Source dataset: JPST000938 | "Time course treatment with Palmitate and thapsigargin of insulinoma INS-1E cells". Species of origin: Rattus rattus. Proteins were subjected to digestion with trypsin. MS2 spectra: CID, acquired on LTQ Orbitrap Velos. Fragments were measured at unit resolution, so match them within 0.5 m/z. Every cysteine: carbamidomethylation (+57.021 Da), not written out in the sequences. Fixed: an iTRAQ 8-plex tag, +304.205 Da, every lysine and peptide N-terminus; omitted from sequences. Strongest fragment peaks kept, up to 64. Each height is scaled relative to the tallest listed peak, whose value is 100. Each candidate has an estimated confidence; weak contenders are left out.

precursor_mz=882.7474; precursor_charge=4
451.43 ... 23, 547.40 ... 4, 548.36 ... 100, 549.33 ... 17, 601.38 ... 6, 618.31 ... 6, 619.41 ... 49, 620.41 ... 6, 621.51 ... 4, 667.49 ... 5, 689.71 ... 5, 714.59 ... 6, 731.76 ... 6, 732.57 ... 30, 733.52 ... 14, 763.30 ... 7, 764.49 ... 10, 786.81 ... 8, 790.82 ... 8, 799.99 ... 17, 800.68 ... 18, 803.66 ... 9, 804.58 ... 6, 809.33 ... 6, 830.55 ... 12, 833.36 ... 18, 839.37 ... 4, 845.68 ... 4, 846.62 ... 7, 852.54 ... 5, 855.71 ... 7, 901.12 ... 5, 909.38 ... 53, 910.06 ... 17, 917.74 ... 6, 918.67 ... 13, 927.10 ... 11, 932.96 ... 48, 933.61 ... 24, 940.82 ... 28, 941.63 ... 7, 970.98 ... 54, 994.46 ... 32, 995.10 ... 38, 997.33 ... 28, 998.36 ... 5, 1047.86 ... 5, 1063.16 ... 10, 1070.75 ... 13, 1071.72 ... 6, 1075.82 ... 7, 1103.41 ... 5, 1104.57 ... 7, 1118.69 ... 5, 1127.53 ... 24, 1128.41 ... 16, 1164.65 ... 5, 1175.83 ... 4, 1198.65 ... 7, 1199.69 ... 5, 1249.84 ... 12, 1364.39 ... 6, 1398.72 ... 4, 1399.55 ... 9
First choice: AFEEAEKNAPAIIFIDELDAIAPK - 0.99
Elemental formula: C141[13C]21H259N36[15N]3O47
Calculated mass: 3526.9691 Da
Precursor error: -2.4 ppm
Share of listed intensity explained: 43%
Bonds covered: 13 of 23
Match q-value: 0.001
Precursor neutral mass: 3526.960 Da
Order not shown by the fragments: A1-A5, E6-N8, P10-I12, D16-L18
Ions assigned: 548.36 [y_2], 619.41 [y_3], 732.57 [y_4], 997.33 [b_13²⁺], 940.82 [b_12²⁺], 1127.53 [b_15²⁺], 451.43 [y_1], 549.33 [y_2 M+1], 799.99 [b_9²⁺], 733.52 [y_4 M+1], 1070.75 [b_14²⁺], 918.67 [y_6], 764.49 [b_8²⁺], 803.66 [y_5], 714.59 [y_4-H2O], 620.41 [y_3 M+1], 601.38 [y_3-H2O], 804.58 [y_5 M+1], 852.54 [b_5], 1398.72 [b_20²⁺]